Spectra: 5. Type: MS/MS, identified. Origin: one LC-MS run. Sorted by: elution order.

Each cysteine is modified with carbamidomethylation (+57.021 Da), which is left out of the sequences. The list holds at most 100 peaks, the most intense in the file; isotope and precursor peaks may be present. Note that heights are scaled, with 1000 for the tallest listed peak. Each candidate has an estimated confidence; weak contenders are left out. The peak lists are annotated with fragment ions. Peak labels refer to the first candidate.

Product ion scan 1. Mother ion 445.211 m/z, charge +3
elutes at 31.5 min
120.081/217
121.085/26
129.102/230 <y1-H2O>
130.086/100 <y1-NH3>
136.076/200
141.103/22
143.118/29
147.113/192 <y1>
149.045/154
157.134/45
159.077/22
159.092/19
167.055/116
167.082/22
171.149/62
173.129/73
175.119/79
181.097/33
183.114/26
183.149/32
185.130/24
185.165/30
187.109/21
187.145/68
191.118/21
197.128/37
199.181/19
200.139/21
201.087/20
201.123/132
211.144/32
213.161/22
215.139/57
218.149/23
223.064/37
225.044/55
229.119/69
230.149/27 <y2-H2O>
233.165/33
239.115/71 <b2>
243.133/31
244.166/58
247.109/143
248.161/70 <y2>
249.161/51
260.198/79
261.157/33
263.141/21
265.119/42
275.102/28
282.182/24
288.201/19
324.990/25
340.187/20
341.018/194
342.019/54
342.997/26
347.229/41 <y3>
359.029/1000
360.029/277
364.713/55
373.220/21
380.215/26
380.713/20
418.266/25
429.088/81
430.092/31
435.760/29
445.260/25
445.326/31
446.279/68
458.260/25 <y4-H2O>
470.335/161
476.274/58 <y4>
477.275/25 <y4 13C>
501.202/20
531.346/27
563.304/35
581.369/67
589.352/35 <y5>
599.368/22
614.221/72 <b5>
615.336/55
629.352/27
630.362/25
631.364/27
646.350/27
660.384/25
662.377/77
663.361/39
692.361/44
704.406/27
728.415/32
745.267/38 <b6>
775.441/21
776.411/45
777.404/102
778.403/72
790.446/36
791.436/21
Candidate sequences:
1) THMEDMIEVTK	0.90

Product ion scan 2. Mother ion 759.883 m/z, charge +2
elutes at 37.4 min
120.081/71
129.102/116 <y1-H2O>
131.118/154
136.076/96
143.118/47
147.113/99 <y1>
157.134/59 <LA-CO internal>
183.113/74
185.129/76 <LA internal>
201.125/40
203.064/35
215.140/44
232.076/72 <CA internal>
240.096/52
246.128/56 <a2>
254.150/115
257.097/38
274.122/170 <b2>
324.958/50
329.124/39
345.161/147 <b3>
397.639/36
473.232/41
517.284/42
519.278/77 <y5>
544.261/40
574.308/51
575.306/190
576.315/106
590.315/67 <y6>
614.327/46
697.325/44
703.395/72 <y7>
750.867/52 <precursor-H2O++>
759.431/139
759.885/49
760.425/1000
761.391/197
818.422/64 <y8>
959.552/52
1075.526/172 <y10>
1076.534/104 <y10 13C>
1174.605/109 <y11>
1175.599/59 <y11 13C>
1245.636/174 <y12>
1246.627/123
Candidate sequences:
1) LCAVEQDLATGVDK	0.99

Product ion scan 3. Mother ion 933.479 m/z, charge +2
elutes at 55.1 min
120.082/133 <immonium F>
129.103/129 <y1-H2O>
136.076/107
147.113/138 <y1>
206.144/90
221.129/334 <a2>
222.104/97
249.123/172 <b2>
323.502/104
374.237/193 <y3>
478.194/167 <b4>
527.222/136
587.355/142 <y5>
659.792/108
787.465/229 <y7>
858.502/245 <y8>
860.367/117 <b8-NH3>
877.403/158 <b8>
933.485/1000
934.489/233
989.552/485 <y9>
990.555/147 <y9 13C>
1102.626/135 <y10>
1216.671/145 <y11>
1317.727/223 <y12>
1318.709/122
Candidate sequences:
1) TFNDATNIMASLNVVQK	0.99

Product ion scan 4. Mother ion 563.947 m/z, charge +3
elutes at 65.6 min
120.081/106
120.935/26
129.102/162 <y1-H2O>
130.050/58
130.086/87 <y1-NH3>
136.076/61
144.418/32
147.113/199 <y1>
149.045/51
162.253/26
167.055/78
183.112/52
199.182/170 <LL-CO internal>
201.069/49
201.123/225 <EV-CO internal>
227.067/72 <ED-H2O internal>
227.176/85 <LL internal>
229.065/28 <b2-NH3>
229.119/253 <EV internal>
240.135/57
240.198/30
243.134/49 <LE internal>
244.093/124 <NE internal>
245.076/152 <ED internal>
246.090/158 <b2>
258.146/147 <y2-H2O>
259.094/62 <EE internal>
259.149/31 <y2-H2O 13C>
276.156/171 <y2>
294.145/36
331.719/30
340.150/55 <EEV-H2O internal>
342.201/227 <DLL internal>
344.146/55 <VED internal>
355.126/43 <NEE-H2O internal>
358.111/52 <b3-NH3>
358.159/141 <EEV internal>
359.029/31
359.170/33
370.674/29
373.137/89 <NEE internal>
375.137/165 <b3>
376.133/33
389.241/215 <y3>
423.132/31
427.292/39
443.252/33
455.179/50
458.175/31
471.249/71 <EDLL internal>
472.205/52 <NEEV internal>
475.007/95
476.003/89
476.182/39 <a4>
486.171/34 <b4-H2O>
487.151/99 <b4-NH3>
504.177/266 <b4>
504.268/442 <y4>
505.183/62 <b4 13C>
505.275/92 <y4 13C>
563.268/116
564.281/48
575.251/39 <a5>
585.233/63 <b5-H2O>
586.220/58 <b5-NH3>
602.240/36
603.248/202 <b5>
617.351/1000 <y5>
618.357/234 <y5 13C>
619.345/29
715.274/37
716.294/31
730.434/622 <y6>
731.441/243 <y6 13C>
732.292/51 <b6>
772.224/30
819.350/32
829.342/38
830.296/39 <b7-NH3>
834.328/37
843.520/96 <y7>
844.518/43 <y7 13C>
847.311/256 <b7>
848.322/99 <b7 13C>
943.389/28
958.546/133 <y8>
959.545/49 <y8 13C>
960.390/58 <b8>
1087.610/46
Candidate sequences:
1) MNEEVEDLLLDLEK	0.99

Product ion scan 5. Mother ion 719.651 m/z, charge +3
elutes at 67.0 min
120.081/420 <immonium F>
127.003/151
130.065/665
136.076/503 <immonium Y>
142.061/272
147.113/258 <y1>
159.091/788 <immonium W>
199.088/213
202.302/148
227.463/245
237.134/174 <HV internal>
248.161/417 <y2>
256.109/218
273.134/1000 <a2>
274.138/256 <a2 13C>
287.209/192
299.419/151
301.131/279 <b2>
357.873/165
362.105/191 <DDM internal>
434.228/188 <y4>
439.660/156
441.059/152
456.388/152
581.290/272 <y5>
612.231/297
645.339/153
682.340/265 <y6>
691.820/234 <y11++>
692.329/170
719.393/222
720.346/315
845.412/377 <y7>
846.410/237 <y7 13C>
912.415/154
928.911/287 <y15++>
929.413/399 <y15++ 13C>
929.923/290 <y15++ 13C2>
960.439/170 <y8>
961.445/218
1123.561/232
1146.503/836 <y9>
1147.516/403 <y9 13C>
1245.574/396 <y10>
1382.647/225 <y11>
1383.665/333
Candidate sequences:
1) NWDDMLHVWDYTFGETK	0.99

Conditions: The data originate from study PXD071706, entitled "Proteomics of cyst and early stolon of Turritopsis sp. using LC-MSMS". Sample details: organism: Turritopsis sp; material: cyst; treatment: mechanical injury. The peptides result from digestion with trypsin. MS/MS on LTQ Orbitrap, fragmentation by HCD.